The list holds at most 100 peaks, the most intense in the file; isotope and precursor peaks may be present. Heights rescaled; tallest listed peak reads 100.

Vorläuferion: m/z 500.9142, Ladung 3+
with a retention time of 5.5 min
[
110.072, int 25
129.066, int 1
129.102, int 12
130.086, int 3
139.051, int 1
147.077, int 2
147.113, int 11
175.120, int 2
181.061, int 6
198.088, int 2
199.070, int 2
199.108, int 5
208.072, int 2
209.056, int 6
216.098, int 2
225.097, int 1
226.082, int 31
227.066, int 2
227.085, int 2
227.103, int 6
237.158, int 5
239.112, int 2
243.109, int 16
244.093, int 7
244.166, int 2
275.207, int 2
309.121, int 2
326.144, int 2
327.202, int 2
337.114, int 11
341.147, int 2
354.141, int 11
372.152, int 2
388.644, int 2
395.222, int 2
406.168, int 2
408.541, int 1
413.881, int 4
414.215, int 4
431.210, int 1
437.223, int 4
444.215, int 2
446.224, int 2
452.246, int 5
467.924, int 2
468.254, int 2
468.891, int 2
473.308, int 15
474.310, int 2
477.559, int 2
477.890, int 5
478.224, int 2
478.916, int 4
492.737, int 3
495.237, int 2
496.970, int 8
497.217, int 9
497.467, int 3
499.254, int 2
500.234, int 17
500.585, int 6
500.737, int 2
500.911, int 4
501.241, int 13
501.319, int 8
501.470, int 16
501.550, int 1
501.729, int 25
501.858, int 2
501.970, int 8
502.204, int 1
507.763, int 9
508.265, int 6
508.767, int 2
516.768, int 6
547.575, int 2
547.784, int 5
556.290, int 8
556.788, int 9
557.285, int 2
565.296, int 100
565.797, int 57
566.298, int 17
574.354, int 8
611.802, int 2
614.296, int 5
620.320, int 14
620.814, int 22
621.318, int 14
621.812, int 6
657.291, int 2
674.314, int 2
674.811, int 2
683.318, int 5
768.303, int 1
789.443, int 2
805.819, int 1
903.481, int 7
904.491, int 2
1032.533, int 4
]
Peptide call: ENQPENSQTPTKK 99%
Observed mass: 1499.721 Da | Order not fixed by the main ion series: E1-N2, S7-Q8, P10-T11
What each peak is: 565.296 y10 2+; 565.797 y10 2+ iso1; 226.082 b2-H2O; 620.814 y11-NH3 2+; 566.298 y10 2+ iso2; 243.109 NQ internal; 473.308 y4; 620.320 y11-H2O 2+; 621.318 y11-NH3 2+ iso1; 129.102 y1-H2O; 354.141 b3-H2O; 147.113 y1; 507.763 y9-H2O 2+; 556.788 y10-NH3 2+; 574.354 y5; 556.290 y10-H2O 2+; 244.093 b2; 903.481 y8; 508.265 y9-H2O 2+ iso1; 227.103 PE internal; 516.768 y9 2+; 199.108 TP internal; 237.158 y4 2+; 452.246 y8 2+; 500.911 prec 3+; 1032.533 y9; 130.086 y1-NH3; 789.443 y7; 227.066 b2-NH3; 904.491 y8 iso1; 474.310 y4 iso1; 341.147 PEN internal; 216.098 a2; 508.767 y9-H2O 2+ iso2; 372.152 b3; 275.207 y2; 557.285 y10-NH3 2+ iso1; 327.202 PTK internal; 395.222 y7 2+; 495.237 prec-NH3 3+; 227.085 b2-H2O iso1

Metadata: The biological source of the sample is Homo sapiens. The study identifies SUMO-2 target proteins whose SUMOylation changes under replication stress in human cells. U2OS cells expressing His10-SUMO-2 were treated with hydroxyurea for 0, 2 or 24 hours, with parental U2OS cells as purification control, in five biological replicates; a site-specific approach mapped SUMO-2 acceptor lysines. Experimental condition: strain: U2OS; treatment: hydroxyurea; time: 2 h; extract: His10-SUMO-2 conjugate purification (denaturing). The peptides result from digestion with trypsin. Method used for fragmentation: HCD.